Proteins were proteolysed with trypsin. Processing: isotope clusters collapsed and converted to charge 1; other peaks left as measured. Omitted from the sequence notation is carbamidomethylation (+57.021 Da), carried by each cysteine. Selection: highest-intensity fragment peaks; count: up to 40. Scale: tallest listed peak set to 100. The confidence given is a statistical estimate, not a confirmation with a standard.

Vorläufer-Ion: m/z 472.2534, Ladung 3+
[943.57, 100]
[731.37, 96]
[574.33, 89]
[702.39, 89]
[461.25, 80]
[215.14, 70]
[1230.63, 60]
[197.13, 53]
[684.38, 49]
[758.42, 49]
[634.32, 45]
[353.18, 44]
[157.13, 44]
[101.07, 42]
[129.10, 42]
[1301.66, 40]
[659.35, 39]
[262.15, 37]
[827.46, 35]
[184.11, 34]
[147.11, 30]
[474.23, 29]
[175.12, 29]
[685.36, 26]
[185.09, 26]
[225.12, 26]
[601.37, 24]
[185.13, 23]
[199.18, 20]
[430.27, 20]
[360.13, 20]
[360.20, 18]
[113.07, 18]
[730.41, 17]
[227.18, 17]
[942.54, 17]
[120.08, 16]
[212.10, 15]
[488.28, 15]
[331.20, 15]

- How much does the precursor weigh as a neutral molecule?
  Computed: 1413.738 Da. Method: (m/z − 1.00728) × 3.

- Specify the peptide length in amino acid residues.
  Residue count: 13.

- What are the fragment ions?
  y1 (175.12) | y2 (262.15) | y4 (474.23) | y6 (659.35) | y7 (758.42) | y9 (942.54) | y11 (1230.63) | y12 (1301.66) | b2 (185.13) | a2 (157.13) | internal-ACQ (360.13) | imm Q (101.07)

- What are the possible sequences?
  LACQAIVGKPDSR
Assignment confidence: confident, 99%